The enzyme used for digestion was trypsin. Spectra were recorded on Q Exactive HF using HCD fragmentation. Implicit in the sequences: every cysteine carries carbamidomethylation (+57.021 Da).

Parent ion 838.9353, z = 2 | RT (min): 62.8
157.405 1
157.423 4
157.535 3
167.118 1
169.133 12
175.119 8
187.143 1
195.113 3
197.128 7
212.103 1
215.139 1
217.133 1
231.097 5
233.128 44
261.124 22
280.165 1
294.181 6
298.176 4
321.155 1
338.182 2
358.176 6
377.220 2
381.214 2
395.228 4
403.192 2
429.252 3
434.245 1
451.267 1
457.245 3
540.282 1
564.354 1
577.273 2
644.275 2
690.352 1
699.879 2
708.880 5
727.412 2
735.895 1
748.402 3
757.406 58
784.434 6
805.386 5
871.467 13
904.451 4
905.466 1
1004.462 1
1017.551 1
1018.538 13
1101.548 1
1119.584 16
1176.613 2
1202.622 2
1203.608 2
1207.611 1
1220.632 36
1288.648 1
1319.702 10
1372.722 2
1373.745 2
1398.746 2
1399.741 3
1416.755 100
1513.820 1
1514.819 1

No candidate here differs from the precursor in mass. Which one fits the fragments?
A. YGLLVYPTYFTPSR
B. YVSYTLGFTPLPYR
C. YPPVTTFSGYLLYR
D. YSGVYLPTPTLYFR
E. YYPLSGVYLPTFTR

C. Per candidate, the matched b and y ions number 3 for A, 4 for B, 17 for C, 3 for D and 3 for E.

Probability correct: 99%
Annotated peaks:
mz,ion
175.12,y1
338.18,y2
451.27,y3
564.35,y4
727.41,y5
784.43,y6
871.47,y7
1018.54,y8
1119.58,y9
1220.63,y10
1319.70,y11
1416.76,y12
708.88,y12++
757.41,y13++
261.12,b2
358.18,b3
457.25,b4
321.16,y2-NH3
1202.62,y10-H2O
1203.61,y10-NH3
1398.75,y12-H2O
699.88,y12-H2O++
748.40,y13-H2O++
540.28,b5-H2O
233.13,a2
429.25,a4
167.12,int PP-CO
169.13,int PV-CO
195.11,int PP
197.13,int PV
280.17,int PVT-H2O
294.18,int PPV
298.18,int PVT
395.23,int PPVT
1399.74,y12-H2O M+1